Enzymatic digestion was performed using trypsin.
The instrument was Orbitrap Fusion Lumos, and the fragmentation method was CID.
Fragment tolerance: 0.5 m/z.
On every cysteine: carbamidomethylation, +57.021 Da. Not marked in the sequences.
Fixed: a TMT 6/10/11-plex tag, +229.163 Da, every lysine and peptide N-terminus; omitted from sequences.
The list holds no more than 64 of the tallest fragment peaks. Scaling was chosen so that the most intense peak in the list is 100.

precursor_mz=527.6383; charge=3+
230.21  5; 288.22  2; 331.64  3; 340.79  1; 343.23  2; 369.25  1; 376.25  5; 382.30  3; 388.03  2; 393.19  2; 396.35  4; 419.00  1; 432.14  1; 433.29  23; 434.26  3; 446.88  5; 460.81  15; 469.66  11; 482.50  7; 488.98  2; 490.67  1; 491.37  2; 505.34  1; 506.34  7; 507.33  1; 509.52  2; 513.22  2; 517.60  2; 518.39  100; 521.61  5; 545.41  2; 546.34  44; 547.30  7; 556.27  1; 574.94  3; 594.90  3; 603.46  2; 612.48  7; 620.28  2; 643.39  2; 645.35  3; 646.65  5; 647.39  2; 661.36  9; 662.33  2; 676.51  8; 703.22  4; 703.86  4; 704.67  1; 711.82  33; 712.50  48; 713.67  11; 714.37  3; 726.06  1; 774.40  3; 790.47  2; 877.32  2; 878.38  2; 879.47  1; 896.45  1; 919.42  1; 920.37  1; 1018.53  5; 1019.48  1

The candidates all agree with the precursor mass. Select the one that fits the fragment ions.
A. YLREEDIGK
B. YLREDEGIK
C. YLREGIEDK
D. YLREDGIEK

A, YLREEDIGK. b and y ions that find a matching peak: 16 for A, 13 for B, 13 for C and 12 for D.

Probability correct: 0.99
Explained peaks: 376.25 y1; 433.29 y2; 434.26 y2 isotope; 506.34 b2; 507.33 b2 isotope; 518.39 b6^2+; 546.34 y3; 547.30 y3 isotope; 574.94 b7^2+; 645.35 b3-NH3; 661.36 y4; 774.40 b4-NH3; 790.47 y5; 1018.53 b6-NH3; 1019.48 b6-NH3 isotope